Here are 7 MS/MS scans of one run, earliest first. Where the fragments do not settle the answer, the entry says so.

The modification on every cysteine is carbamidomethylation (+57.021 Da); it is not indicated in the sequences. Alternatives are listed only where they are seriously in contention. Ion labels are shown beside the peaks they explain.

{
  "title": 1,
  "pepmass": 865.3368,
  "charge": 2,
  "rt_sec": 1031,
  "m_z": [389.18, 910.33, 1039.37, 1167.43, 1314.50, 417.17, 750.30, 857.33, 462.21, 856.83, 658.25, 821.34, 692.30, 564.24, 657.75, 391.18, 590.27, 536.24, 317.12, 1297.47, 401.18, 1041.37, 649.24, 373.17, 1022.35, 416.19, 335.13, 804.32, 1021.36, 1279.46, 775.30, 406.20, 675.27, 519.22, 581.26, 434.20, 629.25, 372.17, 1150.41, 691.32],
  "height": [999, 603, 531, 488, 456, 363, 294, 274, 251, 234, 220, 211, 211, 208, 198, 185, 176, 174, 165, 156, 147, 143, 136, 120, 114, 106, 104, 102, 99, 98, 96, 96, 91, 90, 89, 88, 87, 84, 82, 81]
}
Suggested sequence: unknown

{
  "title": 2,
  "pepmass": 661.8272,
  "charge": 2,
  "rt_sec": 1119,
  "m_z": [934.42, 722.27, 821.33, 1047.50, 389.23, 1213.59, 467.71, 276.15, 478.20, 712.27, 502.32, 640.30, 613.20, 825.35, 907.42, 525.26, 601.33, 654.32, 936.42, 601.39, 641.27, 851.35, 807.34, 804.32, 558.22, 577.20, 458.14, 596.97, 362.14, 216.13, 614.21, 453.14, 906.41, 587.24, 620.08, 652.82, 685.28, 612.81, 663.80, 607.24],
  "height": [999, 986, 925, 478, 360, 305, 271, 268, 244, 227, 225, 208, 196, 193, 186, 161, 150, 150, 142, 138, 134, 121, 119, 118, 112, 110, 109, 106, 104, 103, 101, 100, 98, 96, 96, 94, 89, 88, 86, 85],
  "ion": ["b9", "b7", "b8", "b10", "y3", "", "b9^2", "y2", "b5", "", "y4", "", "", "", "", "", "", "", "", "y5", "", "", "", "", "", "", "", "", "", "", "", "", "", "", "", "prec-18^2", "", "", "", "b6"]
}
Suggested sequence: HT[Dehydrated]DAAEDVLLEK (confidence 45%) or HTD[Dehydrated]AAEDVLLEK (confidence 30%) or another sequence or form (confidence 25%)
Same sequence; the site is what is uncertain.

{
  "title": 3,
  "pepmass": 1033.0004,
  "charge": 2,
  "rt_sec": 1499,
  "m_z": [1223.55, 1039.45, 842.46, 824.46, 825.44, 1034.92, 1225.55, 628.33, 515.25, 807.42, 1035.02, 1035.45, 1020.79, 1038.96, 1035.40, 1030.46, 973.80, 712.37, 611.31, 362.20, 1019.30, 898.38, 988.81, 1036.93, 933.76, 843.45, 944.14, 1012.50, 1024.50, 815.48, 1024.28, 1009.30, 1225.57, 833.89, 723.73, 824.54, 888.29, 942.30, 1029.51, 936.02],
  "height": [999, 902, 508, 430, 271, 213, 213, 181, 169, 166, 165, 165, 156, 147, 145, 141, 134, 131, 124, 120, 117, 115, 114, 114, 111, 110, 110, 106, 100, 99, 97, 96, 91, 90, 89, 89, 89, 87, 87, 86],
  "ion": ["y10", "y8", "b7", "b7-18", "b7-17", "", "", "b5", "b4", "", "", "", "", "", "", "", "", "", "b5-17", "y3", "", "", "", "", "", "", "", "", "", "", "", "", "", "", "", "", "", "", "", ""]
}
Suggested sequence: SQK[Carbamyl]QITIPSQEQEYSQK (confidence 30%) or [Carbamyl]-SQKQITIPSQEQEYSQK (confidence 5%) or another sequence or form (confidence 65%)
Same sequence; the site is what is uncertain.

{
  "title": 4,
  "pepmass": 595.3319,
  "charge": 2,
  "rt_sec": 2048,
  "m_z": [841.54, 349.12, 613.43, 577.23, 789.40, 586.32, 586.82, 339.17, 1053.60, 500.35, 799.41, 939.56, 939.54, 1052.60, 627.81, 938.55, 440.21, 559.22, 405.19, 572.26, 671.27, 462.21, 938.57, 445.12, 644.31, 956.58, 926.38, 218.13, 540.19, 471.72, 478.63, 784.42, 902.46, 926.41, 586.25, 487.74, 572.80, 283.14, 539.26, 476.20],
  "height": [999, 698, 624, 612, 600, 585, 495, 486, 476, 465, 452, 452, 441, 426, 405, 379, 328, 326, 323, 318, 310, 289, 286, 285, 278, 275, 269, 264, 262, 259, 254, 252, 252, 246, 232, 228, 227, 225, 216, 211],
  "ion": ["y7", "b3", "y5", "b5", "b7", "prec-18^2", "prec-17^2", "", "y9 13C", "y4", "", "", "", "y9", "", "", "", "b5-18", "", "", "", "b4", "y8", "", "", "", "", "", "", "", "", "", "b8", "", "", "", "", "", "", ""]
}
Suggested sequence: HNN[Ammonia-loss]LDLVIIR (confidence 75%) or another sequence or form (confidence 25%)

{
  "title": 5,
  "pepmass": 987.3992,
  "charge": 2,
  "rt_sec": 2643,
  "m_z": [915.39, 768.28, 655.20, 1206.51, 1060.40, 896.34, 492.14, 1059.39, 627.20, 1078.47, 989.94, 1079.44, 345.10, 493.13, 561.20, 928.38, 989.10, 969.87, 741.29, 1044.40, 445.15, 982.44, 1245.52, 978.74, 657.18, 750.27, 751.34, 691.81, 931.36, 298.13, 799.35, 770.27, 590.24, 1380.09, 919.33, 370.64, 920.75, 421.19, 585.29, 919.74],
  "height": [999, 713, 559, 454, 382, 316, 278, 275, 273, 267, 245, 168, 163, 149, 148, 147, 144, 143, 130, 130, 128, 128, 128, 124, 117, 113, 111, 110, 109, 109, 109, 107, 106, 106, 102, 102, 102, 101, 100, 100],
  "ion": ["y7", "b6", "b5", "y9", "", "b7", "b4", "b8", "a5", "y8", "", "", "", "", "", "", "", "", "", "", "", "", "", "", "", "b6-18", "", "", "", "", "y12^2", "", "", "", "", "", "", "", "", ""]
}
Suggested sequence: CDTDYIQYPNYCSFK (confidence 90%)
Calculated mass: 1972.7972 Da | Explained intensity: 53% | Cleavages seen: 6 of 14

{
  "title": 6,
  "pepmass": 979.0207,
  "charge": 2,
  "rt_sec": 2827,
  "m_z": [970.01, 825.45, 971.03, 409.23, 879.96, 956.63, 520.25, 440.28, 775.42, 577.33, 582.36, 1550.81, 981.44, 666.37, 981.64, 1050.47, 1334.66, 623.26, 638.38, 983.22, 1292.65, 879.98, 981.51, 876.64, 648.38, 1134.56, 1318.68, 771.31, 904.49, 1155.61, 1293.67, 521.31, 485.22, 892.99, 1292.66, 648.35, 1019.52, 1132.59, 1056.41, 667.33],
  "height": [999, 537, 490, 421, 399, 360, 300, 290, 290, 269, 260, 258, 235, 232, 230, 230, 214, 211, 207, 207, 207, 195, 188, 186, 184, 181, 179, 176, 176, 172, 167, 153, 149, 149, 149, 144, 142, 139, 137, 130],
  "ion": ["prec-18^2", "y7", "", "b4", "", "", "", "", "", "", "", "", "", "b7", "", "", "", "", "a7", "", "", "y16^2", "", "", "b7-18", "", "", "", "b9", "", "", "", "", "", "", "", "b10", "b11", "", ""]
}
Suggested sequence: PTPIGTVHTDLPSQPQLR (confidence 65%) or another sequence or form (confidence 35%)

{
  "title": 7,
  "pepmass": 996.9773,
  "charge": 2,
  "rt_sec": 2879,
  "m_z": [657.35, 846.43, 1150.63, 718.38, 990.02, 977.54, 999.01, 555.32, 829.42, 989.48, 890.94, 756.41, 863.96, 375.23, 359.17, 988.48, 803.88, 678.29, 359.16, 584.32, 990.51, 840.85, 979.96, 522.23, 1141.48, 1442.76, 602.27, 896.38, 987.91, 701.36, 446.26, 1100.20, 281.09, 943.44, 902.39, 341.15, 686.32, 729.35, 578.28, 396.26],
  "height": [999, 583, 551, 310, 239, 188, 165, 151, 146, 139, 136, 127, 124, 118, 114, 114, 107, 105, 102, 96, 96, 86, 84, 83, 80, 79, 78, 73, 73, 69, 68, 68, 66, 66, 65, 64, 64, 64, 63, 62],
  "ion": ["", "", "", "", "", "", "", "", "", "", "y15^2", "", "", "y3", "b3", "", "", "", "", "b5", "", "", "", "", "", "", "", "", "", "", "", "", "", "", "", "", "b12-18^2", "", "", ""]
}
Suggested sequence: NPFPKPDESETFIDSIR at M+1 (confidence 55%) or another sequence or form (confidence 45%)

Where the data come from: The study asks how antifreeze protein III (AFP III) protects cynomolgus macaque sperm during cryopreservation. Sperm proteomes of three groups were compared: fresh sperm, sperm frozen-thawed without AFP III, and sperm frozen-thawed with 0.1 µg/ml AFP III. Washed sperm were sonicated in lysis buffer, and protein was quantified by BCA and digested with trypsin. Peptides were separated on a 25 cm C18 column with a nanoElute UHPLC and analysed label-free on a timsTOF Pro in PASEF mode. The sample: organism: Macaca fascicularis; material: sperm. Digestion was done with trypsin. These spectra were measured on timsTOF Pro.